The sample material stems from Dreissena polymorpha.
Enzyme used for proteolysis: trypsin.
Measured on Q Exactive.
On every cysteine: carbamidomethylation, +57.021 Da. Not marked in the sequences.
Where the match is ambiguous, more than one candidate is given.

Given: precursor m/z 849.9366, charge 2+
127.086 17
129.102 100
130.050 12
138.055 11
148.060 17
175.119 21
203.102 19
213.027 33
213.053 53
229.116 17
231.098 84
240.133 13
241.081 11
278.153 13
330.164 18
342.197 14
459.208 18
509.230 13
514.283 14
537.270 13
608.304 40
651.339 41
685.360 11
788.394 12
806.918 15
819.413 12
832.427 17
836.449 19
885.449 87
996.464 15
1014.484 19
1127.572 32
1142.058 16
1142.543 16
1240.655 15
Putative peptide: TEVELLEPHHHVMK (confidence 99%)
Molecular formula: C75H119N21O22S; Matched intensity: 63%; Protein match: Glycogen [starch] synthase (DPMN_010027, A0A9D4N0R5); Residues: 35-48; Protein's organism: Dreissena polymorpha; Observed mass: 1697.859 Da; Stretches of unproven order: T1-E2, H11-V12, M13-K14
Annotation:
278.153 → y2
514.283 → y4
651.339 → y5
788.394 → y6
885.449 → y7
1014.484 → y8
1127.572 → y9
1240.655 → y10
685.360 → y11 2+
231.098 → b2
330.164 → b3
459.208 → b4
129.102 → y1-H2O
996.464 → y8-H2O
203.102 → a2
229.116 → int(EV)
608.304 → int(PHHHV)